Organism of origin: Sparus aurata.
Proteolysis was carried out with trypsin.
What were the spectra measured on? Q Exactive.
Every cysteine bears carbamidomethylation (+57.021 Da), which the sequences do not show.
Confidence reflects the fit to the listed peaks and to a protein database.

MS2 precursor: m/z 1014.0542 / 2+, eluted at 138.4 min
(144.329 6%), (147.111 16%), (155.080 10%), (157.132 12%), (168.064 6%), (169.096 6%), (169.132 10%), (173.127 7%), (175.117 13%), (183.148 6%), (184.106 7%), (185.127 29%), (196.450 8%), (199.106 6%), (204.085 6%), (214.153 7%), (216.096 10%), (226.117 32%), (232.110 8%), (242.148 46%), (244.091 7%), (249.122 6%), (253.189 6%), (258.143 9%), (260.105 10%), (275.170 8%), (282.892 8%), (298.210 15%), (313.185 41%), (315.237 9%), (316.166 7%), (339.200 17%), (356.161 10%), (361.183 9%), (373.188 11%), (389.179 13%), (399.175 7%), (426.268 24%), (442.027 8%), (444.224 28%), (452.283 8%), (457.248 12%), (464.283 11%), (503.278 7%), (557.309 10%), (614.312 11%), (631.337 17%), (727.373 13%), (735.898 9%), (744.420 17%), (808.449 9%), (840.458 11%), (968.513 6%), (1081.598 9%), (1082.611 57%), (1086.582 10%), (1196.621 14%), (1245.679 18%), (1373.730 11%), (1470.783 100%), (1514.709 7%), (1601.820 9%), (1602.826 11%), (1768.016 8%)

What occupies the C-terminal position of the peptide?
It is lysine (K).

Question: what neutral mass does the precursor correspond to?
The calculation (m/z − 1.00728) × 2 returns 2026.094 Da.

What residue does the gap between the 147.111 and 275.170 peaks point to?
Observed 128.059, residue mass 128.059, matched to glutamine (Q).

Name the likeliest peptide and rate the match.
IAIQMPGAYPQLIQLDQK [0.99]

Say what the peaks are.
147.11 -> y_1; 155.08 -> int(PG); 157.13 -> a_2; 185.13 -> b_2; 214.15 -> int(IQ-CO); 216.10 -> int(DQ-CO); 226.12 -> int(PQ); 232.11 -> int(QM-CO); 242.15 -> int(IQ); 244.09 -> int(DQ); 258.14 -> y_2-NH3; 260.11 -> int(QM); 275.17 -> y_2; 298.21 -> b_3; 313.19 -> int(AIQ); 339.20 -> int(PQL); 373.19 -> int(IQM); 389.18 -> int(YPQ); 426.27 -> b_4; 444.22 -> int(AIQM); 452.28 -> int(PQLI); 503.28 -> y_4; 557.31 -> b_5; 614.31 -> y_5-NH3; 631.34 -> y_5; 735.90 -> y_13^2; 744.42 -> y_6; 1082.61 -> y_9; 1245.68 -> y_10; 1373.73 -> y_12; 1470.78 -> y_13; 1601.82 -> y_14; 1602.83 -> y_14 isotope